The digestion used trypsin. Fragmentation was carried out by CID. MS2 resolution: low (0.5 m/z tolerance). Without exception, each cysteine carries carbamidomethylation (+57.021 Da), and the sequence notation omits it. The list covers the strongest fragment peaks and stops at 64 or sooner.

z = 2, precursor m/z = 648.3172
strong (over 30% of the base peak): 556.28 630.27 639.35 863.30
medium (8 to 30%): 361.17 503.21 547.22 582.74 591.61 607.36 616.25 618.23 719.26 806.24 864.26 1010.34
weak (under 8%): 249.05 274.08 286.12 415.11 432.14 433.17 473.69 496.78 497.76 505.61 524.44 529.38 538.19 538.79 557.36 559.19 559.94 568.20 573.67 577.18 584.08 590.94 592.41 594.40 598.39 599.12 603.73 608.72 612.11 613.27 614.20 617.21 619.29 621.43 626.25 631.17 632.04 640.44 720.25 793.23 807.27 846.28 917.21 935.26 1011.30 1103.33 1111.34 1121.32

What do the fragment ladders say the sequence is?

In neutral form, the 2+ precursor at m/z 648.3172 has a mass of 1294.620 Da.

y ions, from the C-terminus, starting at water plus a proton (19.018):
y2 274.08: +255.06 = a gap consistent with R + V
y3 361.17: +87.09 = S
y4 432.14: +70.97 = A
y5 503.21: +71.07 = A
y6 618.23: +115.02 = D
y7 719.26: +101.03 = T
y8 806.24: +86.98 = S
y9 863.30: +57.06 = G
y10 1010.34: +147.04 = a gap consistent with F, or M(+15.99)
y11 1111.34: +101.00 = T
Taking the last y ion from MH+ leaves 184.29 = a gap consistent with A + L/I, or P + S

b ladder (N-terminus first), start = proton (1.007):
b 286.12: +285.11 = a gap consistent with E + R, or V + W
b 577.18: +291.06 = a gap consistent with C(+57.02) + M, or K/Q + Y
b 793.23: +216.05 = a gap consistent with D + T, or E + S
b 935.26: +142.03 = a gap consistent with A + A
b 1121.32: +186.06 = a gap consistent with W, or A + D, or E + G, or S + V
Spacing between the final b ion and MH+ minus water: 156.30 = R

Between the cleavages of b 1121.32 and y 274.08, by the precursor mass: 98.77 = V

What the steps support is <gap 184.29>T<gap 147.04>GSTDAASVR; they leave the rest open.

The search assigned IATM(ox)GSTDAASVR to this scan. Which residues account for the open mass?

IA weighs 184.121, for the gap of 184.29.
M(ox) weighs 147.035, for the gap of 147.04.
Whole peptide: calculated 1294.619 Da, measured 1294.620.

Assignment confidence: confident, 99%
Peak annotations: 639.35 (precursor-H2O^2); 556.28 (y11^2); 863.30 (y9); 547.22 (y11-H2O^2); 719.26 (y7); 361.17 (y3); 503.21 (y5); 806.24 (y8); 591.61 (y12^2); 1010.34 (y10); 618.23 (y6); 582.74 (y12-H2O^2); 432.14 (y4); 935.26 (b10); 559.19 (b6-H2O); 917.21 (b10-H2O); 1111.34 (y11); 1103.33 (b12-H2O); 793.23 (b8); 505.61 (y10^2); 1011.30 (y10+i); 274.08 (y2); 1121.32 (b12); 577.18 (b6); 286.12 (b3); 619.29 (y6+i); 807.27 (y8+i); 720.25 (y7+i)